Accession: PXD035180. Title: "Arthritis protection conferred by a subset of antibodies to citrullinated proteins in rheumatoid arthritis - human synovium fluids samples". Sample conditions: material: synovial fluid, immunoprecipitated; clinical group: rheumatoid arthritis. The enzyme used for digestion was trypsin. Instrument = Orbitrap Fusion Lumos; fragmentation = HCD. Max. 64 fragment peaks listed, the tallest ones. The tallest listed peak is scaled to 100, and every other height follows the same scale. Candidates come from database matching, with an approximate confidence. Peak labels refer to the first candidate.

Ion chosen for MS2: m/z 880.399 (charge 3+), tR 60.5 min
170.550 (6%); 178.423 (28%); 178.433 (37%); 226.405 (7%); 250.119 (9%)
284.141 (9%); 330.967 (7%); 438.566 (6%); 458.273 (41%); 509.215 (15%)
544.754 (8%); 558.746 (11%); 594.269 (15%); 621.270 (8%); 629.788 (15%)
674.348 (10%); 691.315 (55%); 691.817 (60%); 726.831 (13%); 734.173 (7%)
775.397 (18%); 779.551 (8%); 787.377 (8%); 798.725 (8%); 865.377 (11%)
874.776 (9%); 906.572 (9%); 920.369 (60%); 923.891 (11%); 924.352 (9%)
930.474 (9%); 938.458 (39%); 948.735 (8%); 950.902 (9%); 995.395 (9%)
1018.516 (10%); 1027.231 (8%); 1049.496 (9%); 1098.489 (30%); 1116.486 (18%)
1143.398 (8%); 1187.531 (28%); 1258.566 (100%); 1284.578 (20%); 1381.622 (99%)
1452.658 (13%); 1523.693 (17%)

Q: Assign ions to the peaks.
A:
- y_4, 458.273
- y_6, 674.348
- y_7, 775.397
- y_8, 938.458
- y_9, 1098.489
- y_10, 1284.578
- y_11, 1381.622
- y_11(2+), 691.315
- y_12, 1452.658
- y_12(2+), 726.831
- y_13, 1523.693
- b_7, 920.369
- b_8(2+), 509.215
- b_9, 1116.486
- b_9(2+), 558.746
- b_10, 1187.531
- b_10(2+), 594.269
- b_11, 1258.566
- b_11(2+), 629.788
- b_11-17(2+), 621.270
- b_15-18(2+), 923.891
- a_2, 250.119
- internal-PW, 284.141
- y_11(2+) 13C, 691.817

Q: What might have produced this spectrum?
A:
* NYC[Carbamidomethyl]RNPDPVAAPWC[Carbamidomethyl]YTTDPSVR, probability 0.99

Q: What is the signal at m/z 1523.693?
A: The ion at m/z 1523.693 is y_13, corresponding to the last 13 residues (AAPWCYTTDPSVR), charge 1+.

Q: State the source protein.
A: Apolipoprotein(a) (LPA, P08519), residues 987 to 1008.

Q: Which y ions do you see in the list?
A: y4, y6, y7, y8, y9, y10, y11, y12 and y13.

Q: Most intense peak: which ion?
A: You are looking at b_11 at m/z 1258.566, which corresponds to the first 11 residues (NYCRNPDPVAA), charge 1+.